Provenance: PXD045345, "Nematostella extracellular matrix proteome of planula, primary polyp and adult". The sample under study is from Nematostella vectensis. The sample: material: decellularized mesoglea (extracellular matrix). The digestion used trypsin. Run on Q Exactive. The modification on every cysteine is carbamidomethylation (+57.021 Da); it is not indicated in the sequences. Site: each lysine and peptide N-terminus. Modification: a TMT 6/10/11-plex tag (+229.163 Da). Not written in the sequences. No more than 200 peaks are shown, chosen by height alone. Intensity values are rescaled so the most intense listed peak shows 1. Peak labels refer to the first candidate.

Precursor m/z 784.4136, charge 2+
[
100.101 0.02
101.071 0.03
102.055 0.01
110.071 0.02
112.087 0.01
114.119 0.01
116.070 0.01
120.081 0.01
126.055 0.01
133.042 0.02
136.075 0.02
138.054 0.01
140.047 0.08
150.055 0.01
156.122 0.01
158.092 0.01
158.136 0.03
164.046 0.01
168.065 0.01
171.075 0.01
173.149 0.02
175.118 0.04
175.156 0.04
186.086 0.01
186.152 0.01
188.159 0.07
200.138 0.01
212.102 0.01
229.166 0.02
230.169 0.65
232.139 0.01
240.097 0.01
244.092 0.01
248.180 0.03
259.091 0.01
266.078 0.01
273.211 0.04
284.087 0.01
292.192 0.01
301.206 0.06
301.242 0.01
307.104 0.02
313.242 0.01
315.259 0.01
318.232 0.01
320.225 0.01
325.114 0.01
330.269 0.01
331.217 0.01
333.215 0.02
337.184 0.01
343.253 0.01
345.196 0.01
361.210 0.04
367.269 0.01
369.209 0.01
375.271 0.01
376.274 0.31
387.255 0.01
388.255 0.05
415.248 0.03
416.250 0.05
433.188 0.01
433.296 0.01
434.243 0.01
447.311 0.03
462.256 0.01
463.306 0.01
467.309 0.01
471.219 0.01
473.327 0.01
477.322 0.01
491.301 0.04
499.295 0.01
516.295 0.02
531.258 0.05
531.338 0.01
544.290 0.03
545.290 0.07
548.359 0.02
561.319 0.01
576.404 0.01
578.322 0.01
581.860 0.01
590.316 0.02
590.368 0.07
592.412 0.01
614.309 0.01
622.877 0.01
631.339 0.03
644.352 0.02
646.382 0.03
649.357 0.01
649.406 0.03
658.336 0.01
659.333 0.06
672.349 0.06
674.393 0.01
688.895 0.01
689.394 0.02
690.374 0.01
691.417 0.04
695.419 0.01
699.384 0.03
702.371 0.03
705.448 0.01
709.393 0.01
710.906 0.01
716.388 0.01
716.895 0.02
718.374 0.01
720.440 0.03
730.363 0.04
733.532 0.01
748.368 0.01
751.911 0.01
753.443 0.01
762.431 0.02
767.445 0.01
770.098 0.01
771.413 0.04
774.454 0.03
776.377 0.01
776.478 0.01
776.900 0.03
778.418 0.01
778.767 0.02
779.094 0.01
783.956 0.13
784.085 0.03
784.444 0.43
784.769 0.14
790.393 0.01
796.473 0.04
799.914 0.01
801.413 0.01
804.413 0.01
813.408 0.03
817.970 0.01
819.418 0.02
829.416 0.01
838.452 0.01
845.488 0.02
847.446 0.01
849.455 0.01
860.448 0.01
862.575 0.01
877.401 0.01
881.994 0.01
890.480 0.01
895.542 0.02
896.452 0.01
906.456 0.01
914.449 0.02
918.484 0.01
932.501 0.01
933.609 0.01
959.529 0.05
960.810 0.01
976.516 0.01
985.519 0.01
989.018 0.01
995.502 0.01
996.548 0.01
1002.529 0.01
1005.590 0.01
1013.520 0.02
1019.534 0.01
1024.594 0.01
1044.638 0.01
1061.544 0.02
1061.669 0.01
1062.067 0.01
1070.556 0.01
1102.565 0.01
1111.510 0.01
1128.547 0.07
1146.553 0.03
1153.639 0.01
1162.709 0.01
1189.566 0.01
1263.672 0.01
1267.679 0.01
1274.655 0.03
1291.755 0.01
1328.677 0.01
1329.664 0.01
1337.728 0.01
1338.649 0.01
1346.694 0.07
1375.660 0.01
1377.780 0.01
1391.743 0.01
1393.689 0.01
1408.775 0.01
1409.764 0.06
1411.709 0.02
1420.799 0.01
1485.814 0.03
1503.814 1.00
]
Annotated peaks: E immonium 102.055, tag ion 230.169, y1+ 376.274, a1+ 388.255, b1+ 416.250, y2+ 491.301, b2+ 545.290, y3+ 590.368, a3+ 631.339, b3+ 659.333, y4-NH3+ 674.393, y4+ 691.417, a4+ 702.371, b4+ 730.363, y5-CH4SO+ 774.454, b5-CH4SO+ 813.408, y5+ 838.452, y6-CH4SO+ 845.488, b5+ 877.401, b6-CH4SO+ 914.449, y7-CH4SO+ 959.529, b7-CH4SO+ 1013.520, b8-CH4SO+ 1128.547
Plausible peptides:
1) WENAM(ox)TVDK, secure, 99%
Modified residues: oxidation on M5
Molecular formula: C63[13C]8H112N14[15N]2O21S
Precursor error: +0.6 ppm
Matched intensity: 29%
Cleavages seen: 8 of 8
From protein: alpha-L-fucosidase (NEMVEDRAFT_v1g198796, A7RLD1)
Precursor neutral mass: 1566.813 Da
Residues the ladder does not order: none